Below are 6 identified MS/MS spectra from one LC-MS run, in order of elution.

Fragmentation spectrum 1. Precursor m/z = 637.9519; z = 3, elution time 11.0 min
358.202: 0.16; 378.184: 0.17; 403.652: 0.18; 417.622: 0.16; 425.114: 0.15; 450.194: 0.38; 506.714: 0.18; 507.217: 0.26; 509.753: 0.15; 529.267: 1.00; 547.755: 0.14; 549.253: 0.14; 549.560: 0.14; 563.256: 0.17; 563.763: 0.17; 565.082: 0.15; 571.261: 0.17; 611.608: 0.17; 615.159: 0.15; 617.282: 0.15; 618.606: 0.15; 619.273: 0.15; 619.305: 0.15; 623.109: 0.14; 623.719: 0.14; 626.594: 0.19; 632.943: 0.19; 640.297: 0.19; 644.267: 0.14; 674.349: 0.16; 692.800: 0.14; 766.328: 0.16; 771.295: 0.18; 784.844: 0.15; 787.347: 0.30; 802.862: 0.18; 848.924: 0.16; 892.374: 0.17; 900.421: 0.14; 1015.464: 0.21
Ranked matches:
1. KPM(ox)SWHDNLEEPADAR	probable
Mass error: -12.7 ppm
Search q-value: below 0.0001
What each peak is: b8++ = 506.714, y5 = 529.267, b9++ = 563.256, y6-H2O = 640.297, b6-NH3 = 766.328, y7 = 787.347, y15++ = 892.374

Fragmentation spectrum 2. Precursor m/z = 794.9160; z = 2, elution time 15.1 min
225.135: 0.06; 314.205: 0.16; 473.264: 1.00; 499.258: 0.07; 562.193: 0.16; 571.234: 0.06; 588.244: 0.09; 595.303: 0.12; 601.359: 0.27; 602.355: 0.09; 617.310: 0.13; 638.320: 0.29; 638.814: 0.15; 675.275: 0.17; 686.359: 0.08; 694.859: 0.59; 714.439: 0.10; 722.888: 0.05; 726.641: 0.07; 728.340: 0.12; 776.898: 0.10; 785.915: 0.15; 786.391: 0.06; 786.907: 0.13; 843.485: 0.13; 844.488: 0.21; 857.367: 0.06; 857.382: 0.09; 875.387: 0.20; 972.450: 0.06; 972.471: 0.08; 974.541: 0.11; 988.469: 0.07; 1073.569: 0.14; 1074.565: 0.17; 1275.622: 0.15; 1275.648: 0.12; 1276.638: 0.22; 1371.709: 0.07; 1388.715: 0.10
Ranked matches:
1. TVISDTEEIKPQTK	secure
Mass error: -11.4 ppm
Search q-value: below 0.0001
What each peak is: b3 = 314.205, y4 = 473.264, y5 = 601.359, b6 = 617.310, y11++ = 638.320, y12-NH3++ = 686.359, y12++ = 694.859, y6 = 714.439, b7-H2O = 728.340, p-H2O++ = 785.915, p-NH3++ = 786.391, y7 = 843.485, b8-H2O = 857.382, b8 = 875.387, b9 = 988.469, y9 = 1073.569, y9 M+1 = 1074.565, y11 = 1275.648, y12-NH3 = 1371.709, y12 = 1388.715

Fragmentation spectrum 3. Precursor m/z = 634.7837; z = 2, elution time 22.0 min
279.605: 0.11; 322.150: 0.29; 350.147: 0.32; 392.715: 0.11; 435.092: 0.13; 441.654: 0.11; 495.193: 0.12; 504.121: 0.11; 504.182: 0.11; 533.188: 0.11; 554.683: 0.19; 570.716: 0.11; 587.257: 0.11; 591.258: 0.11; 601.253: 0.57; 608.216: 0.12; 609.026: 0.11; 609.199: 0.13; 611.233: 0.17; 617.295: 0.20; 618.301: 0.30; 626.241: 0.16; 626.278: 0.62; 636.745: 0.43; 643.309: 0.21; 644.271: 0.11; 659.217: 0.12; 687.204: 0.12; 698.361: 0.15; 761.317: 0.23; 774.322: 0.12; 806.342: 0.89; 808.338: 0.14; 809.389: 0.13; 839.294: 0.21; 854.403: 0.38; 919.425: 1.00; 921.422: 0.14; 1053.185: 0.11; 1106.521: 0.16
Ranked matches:
1. YWLSQEEADK	probable
Mass error: -15.2 ppm
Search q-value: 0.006
What each peak is: a2 = 322.150, b2 = 350.147, y5 = 591.258, p-NH3++ = 626.278, y7 = 806.342, y8 = 919.425

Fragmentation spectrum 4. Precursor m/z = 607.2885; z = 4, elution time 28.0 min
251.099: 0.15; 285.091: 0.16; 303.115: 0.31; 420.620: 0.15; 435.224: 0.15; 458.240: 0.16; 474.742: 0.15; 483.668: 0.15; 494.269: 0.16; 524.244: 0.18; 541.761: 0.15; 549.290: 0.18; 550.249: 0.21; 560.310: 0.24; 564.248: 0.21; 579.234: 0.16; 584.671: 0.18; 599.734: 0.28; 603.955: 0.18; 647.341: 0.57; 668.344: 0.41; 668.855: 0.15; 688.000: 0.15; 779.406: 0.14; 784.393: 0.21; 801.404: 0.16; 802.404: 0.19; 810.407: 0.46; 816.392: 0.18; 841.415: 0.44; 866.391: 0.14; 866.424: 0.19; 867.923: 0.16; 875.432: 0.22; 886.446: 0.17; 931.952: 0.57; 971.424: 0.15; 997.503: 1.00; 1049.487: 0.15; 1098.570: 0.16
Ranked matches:
1. VWDYNEGEVTHVGVGHSGNITR	probable
Mass error: -6.7 ppm
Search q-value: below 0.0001
What each peak is: y5 = 560.310, b4 = 564.248, y6 = 647.341, y7 = 784.393, y16-H2O++ = 801.404, y16++ = 810.407, y8 = 841.415, y17-NH3++ = 866.424, y18++ = 931.952, y10 = 997.503

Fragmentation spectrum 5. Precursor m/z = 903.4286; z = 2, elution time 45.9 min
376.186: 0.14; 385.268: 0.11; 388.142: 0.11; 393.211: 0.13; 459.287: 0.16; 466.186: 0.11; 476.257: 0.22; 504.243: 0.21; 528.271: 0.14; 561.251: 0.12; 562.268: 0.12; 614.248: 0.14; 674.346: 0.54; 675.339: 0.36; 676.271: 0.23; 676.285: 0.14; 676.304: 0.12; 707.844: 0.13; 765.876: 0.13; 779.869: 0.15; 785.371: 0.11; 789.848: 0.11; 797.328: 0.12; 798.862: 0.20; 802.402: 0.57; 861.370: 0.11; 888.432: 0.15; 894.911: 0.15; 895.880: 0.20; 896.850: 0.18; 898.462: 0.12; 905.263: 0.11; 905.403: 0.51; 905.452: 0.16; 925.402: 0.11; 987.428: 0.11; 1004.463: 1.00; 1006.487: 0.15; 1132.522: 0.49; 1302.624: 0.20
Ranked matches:
1. FEVQGLQPNGDEMTLK	probable
Mass error: -13.2 ppm
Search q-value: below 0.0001
What each peak is: b3 = 376.186, b4 = 504.243, b6 = 674.346, b7-NH3 = 785.371, b7 = 802.402, y9-NH3 = 987.428, y9 = 1004.463, y10 = 1132.522, y12 = 1302.624

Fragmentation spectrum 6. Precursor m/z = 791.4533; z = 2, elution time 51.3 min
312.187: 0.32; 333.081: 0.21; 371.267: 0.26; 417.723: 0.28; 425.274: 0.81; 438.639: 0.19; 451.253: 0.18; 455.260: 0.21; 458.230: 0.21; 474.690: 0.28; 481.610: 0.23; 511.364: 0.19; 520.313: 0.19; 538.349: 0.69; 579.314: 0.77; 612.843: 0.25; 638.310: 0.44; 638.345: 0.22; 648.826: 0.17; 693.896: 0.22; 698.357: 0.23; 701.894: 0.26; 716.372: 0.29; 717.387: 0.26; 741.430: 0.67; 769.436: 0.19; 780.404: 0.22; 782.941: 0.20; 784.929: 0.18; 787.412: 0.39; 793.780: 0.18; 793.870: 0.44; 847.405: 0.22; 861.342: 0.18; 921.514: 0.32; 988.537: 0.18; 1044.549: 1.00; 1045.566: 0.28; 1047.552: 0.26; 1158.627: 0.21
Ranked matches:
1. TPILLGSLAHQIYR	probable
Mass error: -7.5 ppm
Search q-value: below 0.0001
What each peak is: b3 = 312.187, b4 = 425.274, y3 = 451.253, b5 = 538.349, y4 = 579.314, y5 = 716.372, p-NH3++ = 782.941, y6 = 787.412, y9 = 1044.549

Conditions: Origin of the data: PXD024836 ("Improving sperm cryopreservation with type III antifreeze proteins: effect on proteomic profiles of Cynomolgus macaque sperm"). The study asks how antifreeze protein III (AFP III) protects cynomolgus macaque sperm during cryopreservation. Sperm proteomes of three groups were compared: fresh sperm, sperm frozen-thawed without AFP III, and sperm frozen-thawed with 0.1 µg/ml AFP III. Sample conditions: organism: Macaca fascicularis; material: sperm. Protease: trypsin. The mass spectrometer was timsTOF Pro.